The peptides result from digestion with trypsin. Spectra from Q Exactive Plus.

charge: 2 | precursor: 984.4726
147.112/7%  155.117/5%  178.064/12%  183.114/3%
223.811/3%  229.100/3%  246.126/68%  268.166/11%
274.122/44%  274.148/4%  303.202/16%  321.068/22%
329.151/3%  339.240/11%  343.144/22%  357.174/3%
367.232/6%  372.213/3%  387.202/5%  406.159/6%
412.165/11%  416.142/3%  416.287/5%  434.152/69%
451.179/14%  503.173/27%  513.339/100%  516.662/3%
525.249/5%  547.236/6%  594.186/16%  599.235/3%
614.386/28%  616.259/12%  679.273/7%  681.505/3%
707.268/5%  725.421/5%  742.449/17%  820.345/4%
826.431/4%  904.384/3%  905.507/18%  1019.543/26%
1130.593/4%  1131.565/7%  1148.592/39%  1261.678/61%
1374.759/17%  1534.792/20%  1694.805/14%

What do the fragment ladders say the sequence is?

Since the precursor at m/z 984.4726 has charge 2+, its neutral mass is 1966.931 Da.

In the y series, reading runs from the C-terminus and begins at water plus a proton (19.018):
y1 147.112: +128.094 = K
y(n) 303.202: +156.090 = tentatively R, or G + V, order unknown
y(n) 416.287: +113.085 = L/I
y(n) 513.339: +97.052 = P
y(n) 614.386: +101.047 = T
y(n) 742.449: +128.063 = Q
y(n) 905.507: +163.058 = Y
y(n) 1019.543: +114.036 = N
y(n) 1148.592: +129.049 = E
y(n) 1261.678: +113.086 = L/I
y(n) 1374.759: +113.081 = L/I
y(n) 1534.792: +160.033 = C(+57.02)
Gap from the last y ion to MH+: 433.15 = residues not identified by this step

Series: b; read from: N-terminus; start: a proton (1.007):
b2 274.122: +273.115 = tentatively C(+57.02) + L/I, or S + W, order unknown
b3 434.152: +160.030 = C(+57.02)
b4 594.186: +160.034 = C(+57.02)
b5 707.268: +113.082 = L/I
b6 820.345: +113.077 = L/I

Partial sequence: {273.115}C(+57.02)C(+57.02)LLENYQTPL{156.090}K. L is written for L/I.

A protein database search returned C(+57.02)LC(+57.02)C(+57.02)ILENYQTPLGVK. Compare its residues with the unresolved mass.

The gap of 273.115 is C(+57.02)L, calculated 273.115.
The gap of 156.090 is GV, calculated 156.090.
Whole peptide: calculated 1966.931 Da, measured 1966.931.

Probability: 99%
Annotation: y(1) 147.112, y(3) 303.202, y(4) 416.287, y(5) 513.339, y(6) 614.386, y(7) 742.449, y(8) 905.507, y(9) 1019.543, y(10) 1148.592, y(11) 1261.678, y(12) 1374.759, y(13) 1534.792, b(2) 274.122, b(3) 434.152, b(4) 594.186, b(5) 707.268, b(6) 820.345, y(7)-NH3 725.421, y(10)-NH3 1131.565, b(3)-H2O 416.142, a(2) 246.126, a(3) 406.159, a(5) 679.273, int(PLG) 268.166, int(C(+57.02)C(+57.02)) 321.068, int(LEN) 357.174, int(PLGV) 367.232, int(C(+57.02)IL) 387.202, int(LC(+57.02)C(+57.02)I) 547.236